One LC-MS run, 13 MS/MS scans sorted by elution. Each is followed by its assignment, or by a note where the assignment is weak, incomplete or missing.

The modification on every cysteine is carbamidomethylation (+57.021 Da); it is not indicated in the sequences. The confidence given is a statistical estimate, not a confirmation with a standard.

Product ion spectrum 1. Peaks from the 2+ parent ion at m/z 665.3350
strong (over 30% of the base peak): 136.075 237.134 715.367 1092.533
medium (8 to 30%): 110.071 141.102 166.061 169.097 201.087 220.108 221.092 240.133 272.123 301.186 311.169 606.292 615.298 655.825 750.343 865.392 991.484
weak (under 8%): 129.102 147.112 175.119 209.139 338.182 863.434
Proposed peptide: VHTQLSDEMIR isolated at M+1
Confidence: 99%
Matched intensity: 49% | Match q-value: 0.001 | From protein: Intermembrane phospholipid transport system ATP-binding protein MlaF (mlaF, Q88P94) | Position in protein: 112-122 | Organism: Pseudomonas putida
Explained peaks: y(1) 175.12 | y(6) 750.34 | y(7) 863.43 | y(8) 991.48 | y(9) 1092.53 | y(10)(2+) 615.30 | b(2) 237.13 | b(3) 338.18 | y(10)-18(2+) 606.29 | a(2) 209.14 | p-18(2+) 655.83 | immonium H 110.07

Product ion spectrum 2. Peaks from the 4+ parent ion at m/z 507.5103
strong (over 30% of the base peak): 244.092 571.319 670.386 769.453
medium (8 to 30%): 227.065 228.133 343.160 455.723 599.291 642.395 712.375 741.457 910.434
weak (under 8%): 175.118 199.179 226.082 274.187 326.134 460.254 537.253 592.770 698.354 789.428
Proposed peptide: HSVFGALLQYPDTHGEVR isolated at M+1
Confidence: 90%
Matched intensity: 22% | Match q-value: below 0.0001 | From protein: Glycine dehydrogenase (decarboxylating) 2 (gcvP2, Q88CI9) | Position in protein: 210-227 | Organism: Pseudomonas putida
Explained peaks: y(1) 175.12 | y(2) 274.19 | y(4) 460.25 | y(6) 698.35 | y(8) 910.43 | y(8)(2+) 455.72 | y(9)(2+) 537.25 | b(6) 599.29 | b(7) 712.38 | y(10)-17(2+) 592.77

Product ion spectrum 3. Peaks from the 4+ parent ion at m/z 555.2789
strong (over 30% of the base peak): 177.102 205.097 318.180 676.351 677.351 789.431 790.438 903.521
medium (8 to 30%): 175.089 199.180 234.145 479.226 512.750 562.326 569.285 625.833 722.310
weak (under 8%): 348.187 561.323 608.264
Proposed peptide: AMQEEGKHLLIIMNEMNSK isolated at M+2
Confidence: 90%
Matched intensity: 18% | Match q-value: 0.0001 | From protein: Uncharacterized protein (PP_5737, A0A140FWU0) | Position in protein: 62-80 | Organism: Pseudomonas putida
Explained peaks: y(2) 234.15 | y(3) 348.19 | y(4) 479.23 | y(5) 608.26 | y(6) 722.31 | b(9)(2+) 512.75 | b(10)(2+) 569.29 | b(11)(2+) 625.83 | a(2) 175.09

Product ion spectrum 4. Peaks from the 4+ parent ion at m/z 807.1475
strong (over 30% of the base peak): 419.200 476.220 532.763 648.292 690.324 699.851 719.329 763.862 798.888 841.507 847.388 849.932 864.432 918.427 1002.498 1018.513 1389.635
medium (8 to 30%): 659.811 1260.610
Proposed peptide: RADTQHQGGLWEFPGGKVEEGESVEAALAR isolated at M+1
Confidence: 60%
Not ruled out: none of these, 40%
Explained peaks: y(12) 1260.61 | y(17)(2+) 849.93 | b(7)(2+) 419.20 | b(9)(2+) 476.22 | b(10)(2+) 532.76 | b(12)(2+) 690.32 | b(13)(2+) 763.86 | b(26)-17(2+) 1389.64

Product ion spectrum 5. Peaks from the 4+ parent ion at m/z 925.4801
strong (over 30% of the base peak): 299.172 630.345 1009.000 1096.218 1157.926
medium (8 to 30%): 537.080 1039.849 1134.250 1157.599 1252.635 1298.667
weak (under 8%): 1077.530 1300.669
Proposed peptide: VQAIGLNSDVTLNDLKPYDSAGKPQTNIDPSDLAK isolated at M+1
Confidence: 55%
Not ruled out: none of these, 45%
Explained peaks: y(6) 630.35 | y(12) 1298.67 | y(19)(2+) 1009.00 | y(24)(2+) 1300.67 | y(31)(3+) 1096.22 | y(33)(3+) 1157.60 | b(3) 299.17 | y(33)(3+)+i 1157.93

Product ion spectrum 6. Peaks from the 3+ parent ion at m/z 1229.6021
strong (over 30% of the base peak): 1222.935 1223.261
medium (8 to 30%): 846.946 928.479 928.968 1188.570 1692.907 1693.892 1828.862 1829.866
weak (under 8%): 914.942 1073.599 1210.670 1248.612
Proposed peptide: QTQYVAREPDAHGFIDYPQQEHAVWNTLITR isolated at M+3
Confidence: 55%
Not ruled out: none of these, 45%
Explained peaks: y(9) 1073.60 | y(10) 1210.67 | y(14) 1692.91 | y(14)(2+) 846.95 | y(15)(2+) 928.48 | y(21)(2+) 1248.61 | b(10) 1188.57 | b(16) 1828.86 | b(16)(2+) 914.94 | p-17(3+) 1222.94 | p-17(3+)+i 1223.26 | b(16)+i 1829.87

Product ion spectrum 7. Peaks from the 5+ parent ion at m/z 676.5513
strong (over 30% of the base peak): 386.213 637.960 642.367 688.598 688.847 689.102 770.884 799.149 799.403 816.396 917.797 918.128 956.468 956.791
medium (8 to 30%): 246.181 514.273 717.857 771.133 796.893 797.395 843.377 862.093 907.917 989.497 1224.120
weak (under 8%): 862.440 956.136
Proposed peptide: AIINVDPAHYAIYSQKEFFWNNIKQPNR isolated at M+2
Confidence: 55%
Not ruled out: none of these, 45%
Explained peaks: y(3) 386.21 | y(4) 514.27 | y(5) 642.37 | y(12)(2+) 796.89 | y(22)(3+) 917.80 | y(23)(3+) 956.14 | y(12)(2+)+i 797.40 | y(22)(3+)+i 918.13 | y(23)(3+)+i 956.47

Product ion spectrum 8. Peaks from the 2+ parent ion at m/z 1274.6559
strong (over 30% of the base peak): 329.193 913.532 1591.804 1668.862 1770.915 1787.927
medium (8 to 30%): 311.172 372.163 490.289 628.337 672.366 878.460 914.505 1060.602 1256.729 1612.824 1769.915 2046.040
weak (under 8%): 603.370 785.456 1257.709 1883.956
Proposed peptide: DKAVSYLTPQADQAAFLVGEIPGR isolated at M+2
Confidence: 85%
Not ruled out: none of these, 15%
Matched intensity: 46% | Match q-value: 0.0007 | From protein: Uncharacterized protein (PP_1246, Q88NG3) | Position in protein: 298-321 | Organism: Pseudomonas putida
Explained peaks: y(3) 329.19 | y(6) 628.34 | y(12) 1257.71 | y(16) 1668.86 | y(17) 1769.92 | y(19) 2046.04 | b(8) 878.46 | y(17)+i 1770.92

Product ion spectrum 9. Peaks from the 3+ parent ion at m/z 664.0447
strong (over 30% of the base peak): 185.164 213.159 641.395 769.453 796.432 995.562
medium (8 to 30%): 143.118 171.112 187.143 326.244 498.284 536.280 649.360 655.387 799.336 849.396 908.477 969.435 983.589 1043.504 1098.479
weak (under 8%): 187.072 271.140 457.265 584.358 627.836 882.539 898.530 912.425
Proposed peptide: ADHLVLFPVPGSVAAQLPR isolated at M+3
Confidence: 90%
Matched intensity: 35% | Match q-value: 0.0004 | From protein: ABC transporter, ATP-binding protein (PP_1078, Q88NX5) | Position in protein: 339-357 | Organism: Pseudomonas putida
Explained peaks: y(5) 584.36 | y(6) 655.39 | y(10) 995.56 | y(10)(2+) 498.28 | b(2) 187.07 | b(5) 536.28 | b(6) 649.36 | b(7) 796.43 | int AAQ 271.14 | int LVL 326.24

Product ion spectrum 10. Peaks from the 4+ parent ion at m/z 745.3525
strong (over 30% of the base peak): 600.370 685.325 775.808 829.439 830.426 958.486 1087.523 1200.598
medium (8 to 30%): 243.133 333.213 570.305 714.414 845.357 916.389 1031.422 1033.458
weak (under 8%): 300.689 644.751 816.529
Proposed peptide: LRDNADCADQEFDLLLEEDNPGLSVK isolated at M+2
Confidence: 99%
Matched intensity: 89% | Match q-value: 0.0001 | From protein: Phosphoribosylformylglycinamidine synthase (purL, Q88P16) | Position in protein: 999-1024 | Organism: Pseudomonas putida
Explained peaks: y(3) 333.21 | y(6) 600.37 | y(6)(2+) 300.69 | y(7) 714.41 | y(8) 829.44 | y(9) 958.49 | y(10) 1087.52 | y(11) 1200.60 | b(5) 570.31 | b(6) 685.33 | b(7) 845.36 | b(8) 916.39 | b(9) 1031.42 | b(13)(2+) 775.81 | int LE 243.13

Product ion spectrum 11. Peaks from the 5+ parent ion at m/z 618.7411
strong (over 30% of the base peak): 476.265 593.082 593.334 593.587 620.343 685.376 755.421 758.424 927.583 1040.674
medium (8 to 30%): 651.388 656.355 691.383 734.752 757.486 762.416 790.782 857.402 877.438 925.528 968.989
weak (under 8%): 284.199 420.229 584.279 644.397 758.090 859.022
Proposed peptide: MRTPLGVIGIIYESRPNVTIDAASLCLK isolated at M+2
Confidence: 90%
Matched intensity: 37% | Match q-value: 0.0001 | From protein: Gamma-glutamyl phosphate reductase (proA, Q88DL4) | Position in protein: 115-142 | Organism: Pseudomonas putida
Explained peaks: y(3) 420.23 | y(5) 620.34 | y(6) 691.38 | y(7) 762.42 | y(8) 877.44 | y(17)(2+) 968.99 | b(6) 656.36 | b(7) 755.42 | b(9) 925.53 | int IGI 284.20

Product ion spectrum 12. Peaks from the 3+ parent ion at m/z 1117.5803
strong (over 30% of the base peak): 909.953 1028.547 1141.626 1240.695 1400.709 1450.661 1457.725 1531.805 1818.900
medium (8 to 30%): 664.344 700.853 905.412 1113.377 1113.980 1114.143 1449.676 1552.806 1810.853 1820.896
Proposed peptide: KVEMGLLDAALVYQPTYGPGLQVEQLMEEK isolated at M+1
Confidence: 60%
Not ruled out: none of these, 40%
Explained peaks: y(12) 1400.71 | y(12)(2+) 700.85 | y(13) 1457.73 | y(16) 1818.90 | y(16)(2+) 909.95 | b(10) 1028.55 | b(11) 1141.63 | b(12) 1240.70 | b(14) 1531.81

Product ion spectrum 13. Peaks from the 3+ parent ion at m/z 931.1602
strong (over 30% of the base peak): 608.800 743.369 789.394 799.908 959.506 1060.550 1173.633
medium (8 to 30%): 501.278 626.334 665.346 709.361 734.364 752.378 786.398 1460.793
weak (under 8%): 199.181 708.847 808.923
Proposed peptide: IISHEEIEHQISSILTGLYSLGGHR isolated at M+2
Confidence: 90%
Matched intensity: 89% | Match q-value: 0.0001 | From protein: ATP-grasp domain-containing protein (PP_2330, Q88KG0) | Position in protein: 113-137 | Organism: Pseudomonas putida
Explained peaks: y(6) 626.33 | y(7) 789.39 | y(9) 959.51 | y(10) 1060.55 | y(11) 1173.63 | y(14) 1460.79 | b(6) 709.36 | b(10)(2+) 608.80 | b(11)(2+) 665.35 | b(12)(2+) 708.85 | b(13)(2+) 752.38 | b(14)(2+) 808.92 | b(13)-18(2+) 743.37 | b(14)-18(2+) 799.91 | a(2) 199.18

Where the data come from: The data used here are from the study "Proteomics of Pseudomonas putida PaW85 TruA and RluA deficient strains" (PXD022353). Sample from Pseudomonas putida KT2440. Conditions of this sample: strain: PaW85 (KT2440 isogenic); material: whole cells; genotype: wild type; medium: M9 glucose + casamino acids; time: mid-log phase. Peptides were produced with trypsin as the protease. Instrument = LTQ Orbitrap XL.